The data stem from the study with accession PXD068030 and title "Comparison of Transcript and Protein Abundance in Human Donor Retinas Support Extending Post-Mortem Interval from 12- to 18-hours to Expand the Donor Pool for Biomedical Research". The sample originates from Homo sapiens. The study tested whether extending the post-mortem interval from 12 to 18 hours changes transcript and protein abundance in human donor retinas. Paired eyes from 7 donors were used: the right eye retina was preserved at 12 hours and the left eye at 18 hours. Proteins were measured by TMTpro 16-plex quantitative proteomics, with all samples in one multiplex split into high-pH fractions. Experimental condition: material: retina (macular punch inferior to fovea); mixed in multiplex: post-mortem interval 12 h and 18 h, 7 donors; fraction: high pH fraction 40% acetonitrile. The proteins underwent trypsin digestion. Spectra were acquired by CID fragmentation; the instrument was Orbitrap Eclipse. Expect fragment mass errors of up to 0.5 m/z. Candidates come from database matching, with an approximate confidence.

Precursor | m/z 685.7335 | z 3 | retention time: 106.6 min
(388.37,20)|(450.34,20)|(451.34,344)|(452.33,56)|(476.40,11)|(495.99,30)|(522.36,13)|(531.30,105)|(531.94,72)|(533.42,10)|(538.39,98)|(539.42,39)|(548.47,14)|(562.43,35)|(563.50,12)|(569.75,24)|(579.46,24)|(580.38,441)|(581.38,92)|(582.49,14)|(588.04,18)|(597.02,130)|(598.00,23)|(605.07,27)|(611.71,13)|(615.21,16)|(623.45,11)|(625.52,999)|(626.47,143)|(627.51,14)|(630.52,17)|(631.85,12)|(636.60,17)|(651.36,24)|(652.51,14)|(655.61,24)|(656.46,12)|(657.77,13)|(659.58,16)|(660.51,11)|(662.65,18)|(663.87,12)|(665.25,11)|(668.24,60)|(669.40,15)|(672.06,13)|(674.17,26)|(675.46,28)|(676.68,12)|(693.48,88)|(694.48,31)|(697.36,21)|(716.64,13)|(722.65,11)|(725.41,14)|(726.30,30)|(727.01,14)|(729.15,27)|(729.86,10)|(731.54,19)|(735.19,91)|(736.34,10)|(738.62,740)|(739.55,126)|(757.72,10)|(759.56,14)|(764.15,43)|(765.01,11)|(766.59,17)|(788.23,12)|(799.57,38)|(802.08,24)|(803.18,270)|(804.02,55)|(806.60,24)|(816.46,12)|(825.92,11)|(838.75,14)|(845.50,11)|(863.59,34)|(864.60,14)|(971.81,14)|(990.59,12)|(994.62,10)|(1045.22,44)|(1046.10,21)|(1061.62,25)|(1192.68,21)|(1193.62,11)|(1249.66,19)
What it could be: {"(tmtpro)-LLDIC(cam)AAMGLLEK(tmtpro)": "near certain, 99%"}
PTMs: a TMTpro tag on the N-terminus, carbamidomethylation on C5 and a TMTpro tag on K13 | Theoretical neutral mass: 2054.1765 Da | Error: +1.1 ppm | Matched intensity: 67% | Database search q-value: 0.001 | Source protein: Probable bifunctional dTTP/UTP pyrophosphatase/methyltransferase protein (ASMTL, O95671) | Protein positions: 338-350 | Protein's organism: Homo sapiens | Precursor neutral mass: 2054.179 Da | Order not shown by the fragments: L1-A6
Peak identities:
451.34  y1
580.38  y2
693.48  y3
806.60  y4
863.59  y5
495.99  b6^2
1061.62  b7
1192.68  b8
597.02  b8^2
625.52  b9^2
738.62  b11^2
803.18  b12^2
562.43  y2-18
675.46  y3-18
531.30  b7^2 or b2
452.33  y1+i
563.50  y2-18+i
581.38  y2+i
694.48  y3+i
864.60  y5+i
1193.62  b8+i